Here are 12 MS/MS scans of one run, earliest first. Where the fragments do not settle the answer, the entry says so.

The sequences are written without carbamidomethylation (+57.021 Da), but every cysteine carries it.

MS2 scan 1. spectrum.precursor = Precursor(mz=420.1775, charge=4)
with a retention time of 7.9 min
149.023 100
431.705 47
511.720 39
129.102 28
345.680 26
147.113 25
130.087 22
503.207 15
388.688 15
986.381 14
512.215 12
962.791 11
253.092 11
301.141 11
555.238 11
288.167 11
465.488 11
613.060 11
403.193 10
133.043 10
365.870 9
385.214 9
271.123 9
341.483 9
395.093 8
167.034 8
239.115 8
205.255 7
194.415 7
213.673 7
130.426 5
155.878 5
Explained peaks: 147.113 y1+ +K | 288.167 y5++ | 345.680 y6++ +D | 403.193 y7++ +D | 431.705 y8++ +G | 511.720 y9++ +C | 341.483 y9+++ | 555.238 y10++ +S | 129.102 y1-H2O+ | 130.087 y1-NH3+ | 503.207 y9-NH3++ | 239.115 internal TH | 253.092 internal HD | 133.043 Imm-C(cam)
Possible sequences:
1. ATHDGSSCGDDRNSAK	fairly high, 90%
Mods: only the fixed ones | Calculated monoisotopic mass: 1676.6809 Da | Backbone bonds with an ion: 7 of 15

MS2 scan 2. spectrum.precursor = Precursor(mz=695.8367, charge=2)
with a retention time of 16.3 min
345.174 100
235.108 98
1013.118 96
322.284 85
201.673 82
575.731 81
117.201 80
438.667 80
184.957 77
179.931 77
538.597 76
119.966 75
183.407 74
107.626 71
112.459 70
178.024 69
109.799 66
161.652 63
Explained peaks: 235.108 b2+ +FS
Possible sequences:
1. FSKDYEMQKSK	low, 60%
2. other	low, 40%

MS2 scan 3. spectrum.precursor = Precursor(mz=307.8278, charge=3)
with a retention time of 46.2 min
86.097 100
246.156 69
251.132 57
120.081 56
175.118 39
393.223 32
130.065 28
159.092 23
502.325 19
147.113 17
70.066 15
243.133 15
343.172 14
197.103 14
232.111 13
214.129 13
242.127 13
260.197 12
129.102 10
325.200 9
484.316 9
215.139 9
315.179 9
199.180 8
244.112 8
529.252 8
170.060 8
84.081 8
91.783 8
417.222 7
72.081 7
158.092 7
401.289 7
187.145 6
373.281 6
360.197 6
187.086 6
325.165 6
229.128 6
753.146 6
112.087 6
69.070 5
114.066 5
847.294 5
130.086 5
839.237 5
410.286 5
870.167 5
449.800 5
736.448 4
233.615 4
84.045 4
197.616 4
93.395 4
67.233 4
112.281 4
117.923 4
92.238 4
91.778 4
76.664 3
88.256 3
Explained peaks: 175.118 y1+ +R | 246.156 y2+ +A | 393.223 y3+ +F | 214.129 b2+ +GR | 343.172 b3+ +E | 529.252 b4+ +W | 158.092 y1-NH3+ | 229.128 y2-NH3+ | 197.103 b2-NH3+ | 325.165 b3-H2O+ | 315.179 a3+ | 84.045 Imm-E-H2O | 112.087 Imm-R-NH3 | 120.081 Imm-F | 159.092 Imm-W
Possible sequences:
1. GREWFAR	high, 99%
Mods: none | Calculated monoisotopic mass: 920.4617 Da | Backbone bonds with an ion: 5 of 6

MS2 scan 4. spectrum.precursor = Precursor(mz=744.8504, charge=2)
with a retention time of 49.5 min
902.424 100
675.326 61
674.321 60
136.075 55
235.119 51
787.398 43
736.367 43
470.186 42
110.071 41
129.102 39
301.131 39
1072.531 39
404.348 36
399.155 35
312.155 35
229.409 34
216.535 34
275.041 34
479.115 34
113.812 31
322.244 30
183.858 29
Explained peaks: 674.321 y8+ | 787.398 y9+ +L | 902.424 y10+ +D | 1072.531 y12+ +AV | 399.155 b4-H2O+ | 470.186 b5-H2O+
Possible sequences:
1. ETGEAVDLGAAGAGDR	fairly high, 90%
Mods: none | Calculated monoisotopic mass: 1487.6852 Da | Backbone bonds with an ion: 4 of 15

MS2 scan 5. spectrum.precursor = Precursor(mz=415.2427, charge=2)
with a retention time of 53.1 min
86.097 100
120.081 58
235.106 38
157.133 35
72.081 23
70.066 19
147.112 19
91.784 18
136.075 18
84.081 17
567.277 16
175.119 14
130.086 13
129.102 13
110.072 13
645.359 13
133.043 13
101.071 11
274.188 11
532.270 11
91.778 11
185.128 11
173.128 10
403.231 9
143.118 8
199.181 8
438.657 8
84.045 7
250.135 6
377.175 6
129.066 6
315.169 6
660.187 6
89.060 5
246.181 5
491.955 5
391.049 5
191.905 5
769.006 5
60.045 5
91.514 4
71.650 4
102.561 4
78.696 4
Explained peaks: 175.119 y1+ +R | 274.188 y2+ +V | 403.231 y3+ +E | 532.270 y4+ +E | 645.359 y5+ +L | 185.128 b2+ +AL | 157.133 a2+ | 72.081 Imm-V | 84.045 Imm-E-H2O | 86.097 Imm-L/I
Possible sequences:
1. ALLEEVR	high, 98%
Mods: none | Calculated monoisotopic mass: 828.4705 Da | Backbone bonds with an ion: 5 of 6

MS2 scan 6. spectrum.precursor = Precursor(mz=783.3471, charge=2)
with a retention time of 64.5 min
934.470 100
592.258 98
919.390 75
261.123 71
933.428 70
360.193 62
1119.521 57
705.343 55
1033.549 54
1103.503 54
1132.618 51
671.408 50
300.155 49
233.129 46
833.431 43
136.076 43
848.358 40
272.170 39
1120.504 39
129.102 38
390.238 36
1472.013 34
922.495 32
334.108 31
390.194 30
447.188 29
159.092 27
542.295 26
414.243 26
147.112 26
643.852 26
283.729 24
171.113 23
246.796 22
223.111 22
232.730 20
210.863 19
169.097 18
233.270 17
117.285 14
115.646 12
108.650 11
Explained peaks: 147.112 y1+ +K | 390.194 y3+ +NE | 592.258 y5+ +SD | 705.343 y6+ +L | 933.428 y8+ +NN | 171.113 b2+ +LG | 300.155 b3+ +E | 447.188 b4+ +M[+15.9949] | 129.102 y1-H2O+ | 334.108 internal GEM[+15.9949] | 159.092 Imm-W
Possible sequences:
1. LGEM[+15.9949]WNNLSDNEK	high, 99%
Mods: oxidation on M4 | Calculated monoisotopic mass: 1564.6828 Da | Backbone bonds with an ion: 8 of 12

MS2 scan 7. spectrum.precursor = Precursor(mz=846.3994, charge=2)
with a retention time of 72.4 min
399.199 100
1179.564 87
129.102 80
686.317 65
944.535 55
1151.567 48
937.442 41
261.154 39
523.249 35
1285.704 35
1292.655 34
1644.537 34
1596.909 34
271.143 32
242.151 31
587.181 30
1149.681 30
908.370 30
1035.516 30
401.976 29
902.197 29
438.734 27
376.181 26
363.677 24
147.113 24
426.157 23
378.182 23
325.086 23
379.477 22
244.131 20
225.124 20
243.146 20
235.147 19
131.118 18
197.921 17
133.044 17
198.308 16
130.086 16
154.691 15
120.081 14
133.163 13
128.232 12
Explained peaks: 147.113 y1+ +K | 261.154 y2+ +N | 376.181 y3+ +D | 523.249 y4+ +F | 686.317 y5+ +Y | 242.151 b2+ +IQ | 129.102 y1-H2O+ | 130.086 y1-NH3+ | 243.146 y2-H2O+ | 244.131 y2-NH3+ | 225.124 b2-NH3+ | 120.081 Imm-F
Possible sequences:
1. IQDGQTTYVYFDNK	fairly high, 90%
Mods: none | Calculated monoisotopic mass: 1690.7839 Da | Backbone bonds with an ion: 6 of 13

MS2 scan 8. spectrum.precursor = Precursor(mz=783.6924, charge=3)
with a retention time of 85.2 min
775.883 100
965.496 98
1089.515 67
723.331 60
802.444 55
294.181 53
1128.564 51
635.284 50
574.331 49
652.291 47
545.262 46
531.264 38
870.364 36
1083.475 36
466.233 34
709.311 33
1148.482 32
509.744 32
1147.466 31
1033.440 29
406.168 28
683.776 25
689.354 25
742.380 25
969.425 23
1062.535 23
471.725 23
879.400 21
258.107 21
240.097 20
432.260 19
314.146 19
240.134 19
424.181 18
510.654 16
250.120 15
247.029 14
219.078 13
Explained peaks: 294.181 y2+ +FK | 466.233 y4+ +GD | 652.291 y6+ +AD | 723.331 y7+ +A | 870.364 y8+ +M[+15.9949] | 1033.440 y9+ +Y | 1147.466 y10+ +N | 509.744 b8++ | 1089.515 b9+ +A | 545.262 b9++ | 969.425 y9-CH4SO+ | 1083.475 y10-CH4SO+ | 258.107 internal AAD
Possible sequences:
1. FPNRLNM[+15.9949]EAINYM[+15.9949]AADGDFK	fairly high, 90%
Mods: oxidation on M7 and oxidation on M13 | Calculated monoisotopic mass: 2348.0566 Da | Backbone bonds with an ion: 9 of 19

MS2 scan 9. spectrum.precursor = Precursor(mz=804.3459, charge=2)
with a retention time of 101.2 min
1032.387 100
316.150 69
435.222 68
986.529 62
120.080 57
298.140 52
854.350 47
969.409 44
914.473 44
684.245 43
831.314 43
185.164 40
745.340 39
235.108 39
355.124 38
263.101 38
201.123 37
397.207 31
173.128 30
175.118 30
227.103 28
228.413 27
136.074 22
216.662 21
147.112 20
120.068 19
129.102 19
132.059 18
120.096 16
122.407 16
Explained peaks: 175.118 y1+ +R | 684.245 y5+ | 831.314 y6+ +F | 1032.387 y8+ +NS | 201.123 b2+ +IS | 316.150 b3+ +D | 854.350 y7-CH4SO+ | 298.140 b3-H2O+ | 173.128 a2+ | 120.080 Imm-F
Possible sequences:
1. ISDFLNSFDM[+15.9949]SCR	high, 99%
Mods: oxidation on M10 | Calculated monoisotopic mass: 1606.6756 Da | Backbone bonds with an ion: 6 of 12

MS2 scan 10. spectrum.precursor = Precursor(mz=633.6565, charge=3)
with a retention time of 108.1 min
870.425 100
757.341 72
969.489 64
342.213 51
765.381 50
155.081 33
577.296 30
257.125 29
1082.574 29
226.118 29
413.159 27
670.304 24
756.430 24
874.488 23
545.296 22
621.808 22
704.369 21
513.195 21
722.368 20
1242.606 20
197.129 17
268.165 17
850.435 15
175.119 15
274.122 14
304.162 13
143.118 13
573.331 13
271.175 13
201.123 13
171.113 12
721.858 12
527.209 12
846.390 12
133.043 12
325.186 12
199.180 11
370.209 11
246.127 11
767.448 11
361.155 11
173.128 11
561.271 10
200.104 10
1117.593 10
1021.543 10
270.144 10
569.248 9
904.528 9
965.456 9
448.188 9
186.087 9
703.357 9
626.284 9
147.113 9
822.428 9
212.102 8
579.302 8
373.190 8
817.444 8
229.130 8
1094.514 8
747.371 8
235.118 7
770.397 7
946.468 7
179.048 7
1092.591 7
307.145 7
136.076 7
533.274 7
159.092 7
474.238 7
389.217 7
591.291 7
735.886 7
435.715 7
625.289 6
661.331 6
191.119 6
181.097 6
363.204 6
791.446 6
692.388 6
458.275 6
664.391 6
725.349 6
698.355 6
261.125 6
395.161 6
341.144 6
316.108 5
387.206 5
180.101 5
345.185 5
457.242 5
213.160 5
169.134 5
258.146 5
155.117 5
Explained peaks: 179.048 y1+ +C | 316.108 y2+ +H | 413.159 y3+ +P | 670.304 y5+ +TR | 757.341 y6+ +S | 870.425 y7+ +L | 435.715 y7++ | 969.489 y8+ +V | 1082.574 y9+ +L | 1242.606 y10+ +C | 621.808 y10++ | 721.858 y12++ +SL | 765.381 y13++ +S | 850.435 y15++ +GL | 200.104 b3+ +AGA | 257.125 b4+ +G | 370.209 b5+ +L | 457.242 b6+ +S | 533.274 y9-NH3++ | 229.130 a4+ | 342.213 a5+ | 186.087 internal GAG | 258.146 internal GLS | 345.185 internal STR | 361.155 internal SLC | 373.190 internal CLV | 387.206 internal LCL | 448.188 internal SSLC | 458.275 internal LSTR | 474.238 internal SLCL | 133.043 Imm-C(cam)
Possible sequences:
1. AGAGLSSLCLVLSTRPHC	high, 99%
Mods: only the fixed ones | Calculated monoisotopic mass: 1897.9502 Da | Backbone bonds with an ion: 13 of 17

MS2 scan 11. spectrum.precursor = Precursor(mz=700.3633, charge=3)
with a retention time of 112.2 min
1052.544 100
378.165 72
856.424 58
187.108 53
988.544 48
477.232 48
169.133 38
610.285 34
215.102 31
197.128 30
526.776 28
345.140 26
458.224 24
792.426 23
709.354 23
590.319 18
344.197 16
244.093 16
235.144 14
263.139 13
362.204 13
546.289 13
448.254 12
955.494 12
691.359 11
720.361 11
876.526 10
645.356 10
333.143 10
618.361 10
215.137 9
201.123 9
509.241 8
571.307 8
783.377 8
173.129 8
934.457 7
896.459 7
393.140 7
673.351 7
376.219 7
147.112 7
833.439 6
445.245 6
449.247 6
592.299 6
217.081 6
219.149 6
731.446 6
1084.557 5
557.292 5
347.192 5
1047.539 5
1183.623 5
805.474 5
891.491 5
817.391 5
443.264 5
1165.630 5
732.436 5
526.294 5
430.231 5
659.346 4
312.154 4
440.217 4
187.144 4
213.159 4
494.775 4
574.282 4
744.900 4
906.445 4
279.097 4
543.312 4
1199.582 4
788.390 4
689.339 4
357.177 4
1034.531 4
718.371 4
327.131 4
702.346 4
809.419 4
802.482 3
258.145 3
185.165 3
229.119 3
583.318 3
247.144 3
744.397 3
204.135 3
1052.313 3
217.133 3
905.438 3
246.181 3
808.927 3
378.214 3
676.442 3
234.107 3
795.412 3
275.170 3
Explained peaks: 147.112 y1+ +K | 275.170 y2+ +Q | 362.204 y3+ +S | 509.241 y4+ +M[+15.9949] | 610.285 y5+ +T | 709.354 y6+ +V | 856.424 y7+ +F | 955.494 y8+ +V | 1052.544 y9+ +P | 526.776 y9++ | 1165.630 y10+ +I | 583.318 y10++ | 215.102 b2+ +DV | 378.165 b3+ +Y | 477.232 b4+ +V | 590.319 b5+ +I | 691.359 b6+ +T | 934.457 b8+ +DQ | 1047.539 b9+ +I | 258.145 y2-NH3+ | 344.197 y3-H2O+ | 546.289 y5-CH4SO+ | 645.356 y6-CH4SO+ | 792.426 y7-CH4SO+ | 891.491 y8-CH4SO+ | 988.544 y9-CH4SO+ | 1034.531 y9-H2O+ | 494.775 y9-CH4SO++ | 673.351 b6-H2O+ | 788.390 b7-H2O+ | 187.108 a2+ | 169.133 internal PV-CO | 173.129 internal VT-CO | 185.165 internal VI-CO | 187.144 internal IT-CO | 197.128 internal PV | 201.123 internal VT | 213.159 internal VI | 215.137 internal IT | 217.081 internal TD | 219.149 internal VF-CO | 235.144 internal VY-CO | 244.093 internal DQ | 247.144 internal VF | 263.139 internal VY | 327.131 internal TDQ-H2O | 345.140 internal TDQ | 357.177 internal DQI | 443.264 internal PVFV | 458.224 internal ITDQ
Possible sequences:
1. DVYVITDQIPVFVTM[+15.9949]SQK	high, 99%
Mods: oxidation on M15 | Calculated monoisotopic mass: 2098.0656 Da | Backbone bonds with an ion: 15 of 17

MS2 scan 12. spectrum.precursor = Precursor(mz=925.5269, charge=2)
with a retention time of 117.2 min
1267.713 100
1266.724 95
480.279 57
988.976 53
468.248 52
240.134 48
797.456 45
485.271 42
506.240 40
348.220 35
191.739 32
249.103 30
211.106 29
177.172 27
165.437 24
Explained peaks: 480.279 y4+ | 797.456 y7+ +GLF | 1266.724 y11+ | 485.271 b5+ | 240.134 b3-H2O+ | 468.248 b5-NH3+
Possible sequences:
1. VSALNVLQDLGLFGLYK	fairly high, 90%
Mods: none | Calculated monoisotopic mass: 1849.0349 Da | Backbone bonds with an ion: 4 of 16

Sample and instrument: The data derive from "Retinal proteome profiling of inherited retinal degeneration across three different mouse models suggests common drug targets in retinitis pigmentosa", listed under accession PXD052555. This sample is of Mus musculus origin. Recorded for this sample: material: retina; genotype: Pde6b rd10 homozygous; health: retinitis pigmentosa model; time: postnatal day 38; setting: dark rearing to postnatal day 28, then cyclic light rearing for 9 days; sex: male. The peptides come from proteins digested with trypsin. Spectra from Q Exactive, fragmentation method HCD.